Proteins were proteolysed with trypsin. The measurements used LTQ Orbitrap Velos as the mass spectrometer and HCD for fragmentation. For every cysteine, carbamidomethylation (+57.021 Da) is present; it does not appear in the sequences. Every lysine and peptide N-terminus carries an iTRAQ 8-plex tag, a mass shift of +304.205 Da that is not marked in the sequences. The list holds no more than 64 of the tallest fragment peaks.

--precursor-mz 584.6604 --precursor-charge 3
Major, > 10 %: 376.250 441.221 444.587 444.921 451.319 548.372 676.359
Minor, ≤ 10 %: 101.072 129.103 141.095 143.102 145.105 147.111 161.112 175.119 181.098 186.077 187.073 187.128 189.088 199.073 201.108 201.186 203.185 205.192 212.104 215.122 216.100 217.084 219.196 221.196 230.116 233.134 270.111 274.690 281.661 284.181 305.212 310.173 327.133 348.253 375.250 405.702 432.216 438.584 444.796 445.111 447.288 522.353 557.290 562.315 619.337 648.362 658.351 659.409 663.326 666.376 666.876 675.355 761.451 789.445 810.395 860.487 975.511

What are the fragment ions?
676.359 = b5 | 451.319 = y1 | 548.372 = y2 | 376.250 = b1 | 562.315 = b3 | 789.445 = b6 | 274.690 = y2^2+ | 761.451 = a6 | 447.288 = b2 | 619.337 = b4 | 305.212 = whole tag | 860.487 = b7 | 101.072 = immonium Q | 648.362 = a5 | 975.511 = b8 | 658.351 = b5-H2O | 659.409 = y3-NH3 | 348.253 = a1

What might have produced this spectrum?
AADGGLADTQPK [99%]

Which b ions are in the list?
b1, b2, b3, b4, b5, b6, b7 and b8.

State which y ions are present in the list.
y1 and y2.

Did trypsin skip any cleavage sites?
Zero.

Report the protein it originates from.
Transcription factor E2-alpha (Tcf3, A0A0G2K030, Rattus norvegicus), residues 162 to 173.